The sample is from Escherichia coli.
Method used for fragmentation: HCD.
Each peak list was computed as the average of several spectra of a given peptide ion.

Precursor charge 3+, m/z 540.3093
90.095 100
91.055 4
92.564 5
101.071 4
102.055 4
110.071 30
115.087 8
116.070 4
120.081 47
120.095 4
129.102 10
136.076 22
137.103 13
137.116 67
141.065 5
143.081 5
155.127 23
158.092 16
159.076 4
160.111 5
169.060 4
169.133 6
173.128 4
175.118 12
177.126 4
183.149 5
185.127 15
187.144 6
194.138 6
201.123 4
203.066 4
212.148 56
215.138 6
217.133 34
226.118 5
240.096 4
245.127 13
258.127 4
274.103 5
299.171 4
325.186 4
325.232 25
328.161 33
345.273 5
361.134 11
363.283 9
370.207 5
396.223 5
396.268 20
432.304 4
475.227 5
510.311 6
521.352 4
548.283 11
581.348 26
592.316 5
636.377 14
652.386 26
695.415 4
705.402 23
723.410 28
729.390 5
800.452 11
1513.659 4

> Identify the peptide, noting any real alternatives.
K[+8.0142]LLTGDSPFAANALGK[+8.0142] - 99%

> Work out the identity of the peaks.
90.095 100 ?
91.055 4 ?
92.564 5 ?
101.071 4 ?
102.055 4 ?
110.071 30 ?
115.087 8 ?
116.070 4 ?
120.081 47 F immonium
120.095 4 ?
129.102 10 ?
136.076 22 ?
137.103 13 ?
137.116 67 y1-H2O
141.065 5 ?
143.081 5 ?
155.127 23 y1
158.092 16 ?
159.076 4 ?
160.111 5 ?
169.060 4 ?
169.133 6 ?
173.128 4 ?
175.118 12 ?
177.126 4 ?
183.149 5 ?
185.127 15 ?
187.144 6 ?
194.138 6 y2-H2O
201.123 4 ?
203.066 4 ?
212.148 56 y2
215.138 6 ?
217.133 34 ?
226.118 5 ?
240.096 4 ?
245.127 13 ?
258.127 4 ?
274.103 5 TGD internal
299.171 4 NAL internal
325.186 4 ?
325.232 25 y3
328.161 33 AANA internal
345.273 5 b3-H2O
361.134 11 TGDS internal
363.283 9 b3
370.207 5 ANAL internal
396.223 5 ?
396.268 20 y4
432.304 4 ?
475.227 5 ?
510.311 6 y5
521.352 4 b5
548.283 11 ?
581.348 26 y6
592.316 5 ?
636.377 14 b6
652.386 26 y7
695.415 4 a7
705.402 23 b7-H2O
723.410 28 b7
729.390 5 ?
800.452 11 ?
1513.659 4 ?

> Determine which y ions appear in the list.
y1, y2, y3, y4, y5, y6 and y7.

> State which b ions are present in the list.
b3, b5, b6 and b7.

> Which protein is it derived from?
Protein/nucleic acid deglycase 1 (hchA, P31658), residues 256 to 271.